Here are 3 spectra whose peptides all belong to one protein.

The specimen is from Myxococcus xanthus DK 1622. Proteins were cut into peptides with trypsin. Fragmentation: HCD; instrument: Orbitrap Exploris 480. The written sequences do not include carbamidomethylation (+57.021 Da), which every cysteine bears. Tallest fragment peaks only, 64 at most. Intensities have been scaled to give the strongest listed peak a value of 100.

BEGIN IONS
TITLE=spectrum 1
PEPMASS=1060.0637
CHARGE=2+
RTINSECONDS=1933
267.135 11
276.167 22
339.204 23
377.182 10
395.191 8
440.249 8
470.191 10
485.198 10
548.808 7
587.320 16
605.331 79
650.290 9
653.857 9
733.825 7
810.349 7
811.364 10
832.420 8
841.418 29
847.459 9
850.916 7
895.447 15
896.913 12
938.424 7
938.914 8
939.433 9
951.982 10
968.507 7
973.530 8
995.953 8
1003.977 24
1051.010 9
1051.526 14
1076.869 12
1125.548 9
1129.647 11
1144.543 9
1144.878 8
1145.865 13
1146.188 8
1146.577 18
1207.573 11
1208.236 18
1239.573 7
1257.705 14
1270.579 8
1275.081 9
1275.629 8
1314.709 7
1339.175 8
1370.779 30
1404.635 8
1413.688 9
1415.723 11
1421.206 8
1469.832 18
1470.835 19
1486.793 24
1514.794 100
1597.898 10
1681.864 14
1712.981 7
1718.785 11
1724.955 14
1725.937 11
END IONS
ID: FSATDGAVLQRPATVPLQTF - almost certain, 99%
Annotated peaks: 267.135 [y2 +TF], 395.191 [y3 +Q], 605.331 [y5 +PL], 973.530 [y9], 1129.647 [y10 +R], 1257.705 [y11 +Q], 1370.779 [y12 +L], 1469.832 [y13 +V], 1597.898 [y15 +GA], 650.290 [b7], 1146.577 [b11], 1415.723 [b14 +PAT], 1514.794 [b15 +V], 1724.955 [b17 +PL], 377.182 [y3-H2O], 587.320 [y5-H2O], 968.507 [b19-H2O++], 1486.793 [a15], 339.204 [int PLQ], 440.249 [int PLQT], 1470.835 [y13 M+1]

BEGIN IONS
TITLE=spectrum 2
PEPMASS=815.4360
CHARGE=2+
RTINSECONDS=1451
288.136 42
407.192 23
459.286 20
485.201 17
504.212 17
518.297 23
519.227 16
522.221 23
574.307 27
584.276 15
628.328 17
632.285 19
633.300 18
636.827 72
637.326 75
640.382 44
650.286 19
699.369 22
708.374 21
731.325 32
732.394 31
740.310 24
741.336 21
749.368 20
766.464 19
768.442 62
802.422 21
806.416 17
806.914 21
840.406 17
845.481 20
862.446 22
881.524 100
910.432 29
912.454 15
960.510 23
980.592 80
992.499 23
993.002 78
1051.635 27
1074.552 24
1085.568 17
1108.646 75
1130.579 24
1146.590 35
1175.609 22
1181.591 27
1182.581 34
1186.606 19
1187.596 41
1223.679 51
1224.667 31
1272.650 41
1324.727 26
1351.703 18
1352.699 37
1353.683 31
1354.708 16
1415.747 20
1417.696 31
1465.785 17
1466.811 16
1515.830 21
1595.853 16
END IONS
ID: FSATDGAVLQRPATVP - almost certain, 99%
Annotated peaks: 640.382 [y6], 768.442 [y7 +Q], 881.524 [y8 +L], 980.592 [y9 +V], 1051.635 [y10 +A], 1108.646 [y11 +G], 1223.679 [y12 +D], 1324.727 [y13 +T], 407.192 [b4], 522.221 [b5 +D], 650.286 [b7 +GA], 862.446 [b9 +VL], 1146.590 [b11 +QR], 1415.747 [b14 +PAT], 708.374 [b14++], 1465.785 [y15-NH3], 288.136 [b3-H2O], 504.212 [b5-H2O], 731.325 [b8-H2O], 699.369 [b14-H2O++], 806.416 [precursor-H2O++], 806.914 [precursor-NH3++]

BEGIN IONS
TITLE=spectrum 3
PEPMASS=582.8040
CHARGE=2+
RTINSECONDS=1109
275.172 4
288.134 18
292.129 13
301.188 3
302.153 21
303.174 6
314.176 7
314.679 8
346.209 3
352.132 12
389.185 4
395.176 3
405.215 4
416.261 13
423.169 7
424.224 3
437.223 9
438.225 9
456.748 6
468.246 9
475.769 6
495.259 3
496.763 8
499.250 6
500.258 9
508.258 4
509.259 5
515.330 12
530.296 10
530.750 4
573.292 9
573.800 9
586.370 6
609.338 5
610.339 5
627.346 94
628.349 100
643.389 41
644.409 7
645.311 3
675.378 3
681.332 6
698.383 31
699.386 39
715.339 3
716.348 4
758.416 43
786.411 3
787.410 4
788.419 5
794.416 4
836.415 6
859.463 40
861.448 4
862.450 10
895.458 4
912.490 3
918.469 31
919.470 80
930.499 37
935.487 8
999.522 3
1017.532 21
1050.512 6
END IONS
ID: FSATDGAVLQR - almost certain, 99%
Annotated peaks: 303.174 [y2 +QR], 416.261 [y3 +L], 515.330 [y4 +V], 586.370 [y5 +A], 643.389 [y6 +G], 758.416 [y7 +D], 859.463 [y8 +T], 930.499 [y9 +A], 1017.532 [y10 +S], 912.490 [y9-H2O], 456.748 [y9-H2O++], 999.522 [y10-H2O], 288.134 [b3-H2O], 389.185 [b4-H2O], 573.800 [precursor-H2O++]

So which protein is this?
Iron-sulfur cluster-binding protein, Rieske family (MXAN_7381, Q1CVT5).

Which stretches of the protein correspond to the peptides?
FSATDGAVLQR (120-130), FSATDGAVLQRPATVP (120-135), FSATDGAVLQRPATVPLQTF (120-139).

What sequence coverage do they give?
Out of 272 residues, 20; that is 7%.